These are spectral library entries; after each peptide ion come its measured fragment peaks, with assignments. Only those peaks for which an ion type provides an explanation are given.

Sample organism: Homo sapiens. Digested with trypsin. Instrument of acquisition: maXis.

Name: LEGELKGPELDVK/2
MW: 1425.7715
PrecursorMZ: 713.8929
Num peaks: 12
246.183 15 y2
429.201 36 b4
670.374 12 b6
700.392 18 y6
727.396 14 b7
757.411 57 y7
885.517 32 y8
1066.576 19 b10
1181.617 64 b11
1184.649 100 y11
1295.684 20 y12-H2O
1313.707 78 y12
Confidence in the match: very high